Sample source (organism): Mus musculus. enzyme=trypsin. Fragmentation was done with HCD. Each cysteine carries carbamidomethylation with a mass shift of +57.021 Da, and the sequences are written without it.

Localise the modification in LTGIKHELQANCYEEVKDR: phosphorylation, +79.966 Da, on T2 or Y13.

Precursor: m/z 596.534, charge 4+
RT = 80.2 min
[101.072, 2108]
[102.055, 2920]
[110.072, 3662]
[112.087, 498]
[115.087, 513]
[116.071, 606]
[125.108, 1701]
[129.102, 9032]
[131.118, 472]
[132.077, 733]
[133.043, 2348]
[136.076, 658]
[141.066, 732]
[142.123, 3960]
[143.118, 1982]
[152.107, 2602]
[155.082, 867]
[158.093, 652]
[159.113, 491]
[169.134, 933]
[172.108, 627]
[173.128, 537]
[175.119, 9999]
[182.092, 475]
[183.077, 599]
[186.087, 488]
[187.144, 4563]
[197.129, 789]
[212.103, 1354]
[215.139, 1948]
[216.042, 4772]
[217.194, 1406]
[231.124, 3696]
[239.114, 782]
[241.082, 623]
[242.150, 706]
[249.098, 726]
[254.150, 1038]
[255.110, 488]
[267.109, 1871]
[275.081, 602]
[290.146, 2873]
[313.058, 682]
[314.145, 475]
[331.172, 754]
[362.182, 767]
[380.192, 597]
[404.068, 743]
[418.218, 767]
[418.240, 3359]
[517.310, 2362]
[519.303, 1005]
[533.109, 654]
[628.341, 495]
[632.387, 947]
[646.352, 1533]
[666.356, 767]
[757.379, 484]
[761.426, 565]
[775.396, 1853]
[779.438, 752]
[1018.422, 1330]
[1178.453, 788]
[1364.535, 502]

Y13 fits b2 at 215.139, y7 at 1018.422 and y8 at 1178.453; the alternative, T2, fails to. LTGIKHELQANCY(+79.97)EEVKDR, with Y13 as the site.

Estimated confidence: 99%
Ion assignments:
101.072  immonium Q
102.055  immonium E
110.072  immonium H
112.087  immonium R-NH3
133.043  immonium C(cam)
136.076  immonium Y
158.093  y1-NH3
175.119  y1
186.087  int(AN)
187.144  a2
197.129  b2-H2O
215.139  b2
216.042  immonium Y(ph)
239.114  int(HE-CO)
242.150  int(LQ)
249.098  int(HE-H2O)
254.150  b3-H2O
267.109  int(HE)
275.081  int(NC)
290.146  y2
314.145  int(QAN)
362.182  int(HEL-H2O)
380.192  int(HEL)
404.068  int(CY(+79.97))
418.240  y3
517.310  y4
533.109  int(CY(+79.97)E)
628.341  y5-H2O
632.387  b6-H2O
646.352  y5
757.379  y6-H2O
761.426  b7-H2O
775.396  y6
779.438  b7
1018.422  y7
1178.453  y8